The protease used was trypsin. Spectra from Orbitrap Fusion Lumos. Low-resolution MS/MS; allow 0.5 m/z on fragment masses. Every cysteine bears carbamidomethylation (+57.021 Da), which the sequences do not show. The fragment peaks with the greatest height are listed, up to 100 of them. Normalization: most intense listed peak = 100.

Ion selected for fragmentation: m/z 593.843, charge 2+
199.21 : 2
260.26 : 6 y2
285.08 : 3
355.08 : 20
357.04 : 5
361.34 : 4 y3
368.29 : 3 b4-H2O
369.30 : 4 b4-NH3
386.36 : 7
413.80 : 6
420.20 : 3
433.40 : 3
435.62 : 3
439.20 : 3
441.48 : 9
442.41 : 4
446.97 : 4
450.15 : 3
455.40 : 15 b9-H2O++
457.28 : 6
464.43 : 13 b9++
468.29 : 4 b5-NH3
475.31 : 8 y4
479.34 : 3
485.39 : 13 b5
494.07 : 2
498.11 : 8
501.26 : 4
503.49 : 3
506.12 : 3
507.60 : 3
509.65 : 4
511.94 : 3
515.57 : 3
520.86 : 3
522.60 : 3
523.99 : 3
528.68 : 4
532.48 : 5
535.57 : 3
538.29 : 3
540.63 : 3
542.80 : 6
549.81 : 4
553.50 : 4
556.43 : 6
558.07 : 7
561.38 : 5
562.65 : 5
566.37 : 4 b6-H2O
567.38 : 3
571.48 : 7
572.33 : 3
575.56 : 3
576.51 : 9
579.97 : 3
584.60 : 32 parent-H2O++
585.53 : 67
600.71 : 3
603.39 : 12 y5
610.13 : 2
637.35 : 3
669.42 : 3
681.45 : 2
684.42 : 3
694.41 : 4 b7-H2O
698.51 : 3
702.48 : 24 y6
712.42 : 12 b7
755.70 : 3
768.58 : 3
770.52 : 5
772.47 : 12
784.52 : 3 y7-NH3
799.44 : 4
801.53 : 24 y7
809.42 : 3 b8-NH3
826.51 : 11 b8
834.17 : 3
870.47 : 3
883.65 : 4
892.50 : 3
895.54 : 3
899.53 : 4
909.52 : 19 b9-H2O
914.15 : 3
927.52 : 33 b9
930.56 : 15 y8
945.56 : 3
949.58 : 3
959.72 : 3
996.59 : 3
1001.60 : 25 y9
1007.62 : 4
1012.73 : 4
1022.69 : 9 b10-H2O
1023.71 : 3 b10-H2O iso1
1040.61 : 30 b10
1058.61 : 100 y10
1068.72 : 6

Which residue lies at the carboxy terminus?
That is lysine (K).

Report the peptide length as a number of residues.
It has 11 residues.

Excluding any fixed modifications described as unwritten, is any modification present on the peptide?
No, none.

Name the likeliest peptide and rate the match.
KGAEVVQNTIK - 0.99

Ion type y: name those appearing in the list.
y2, y3, y4, y5, y6, y7, y8, y9 and y10.

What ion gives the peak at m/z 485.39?
Peak m/z 485.39 -> b5: the first 5 residues (KGAEV), charge 1+.

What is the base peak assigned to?
At m/z 1058.61 the ion is y10, which denotes the last 10 residues (GAEVVQNTIK), charge 1+.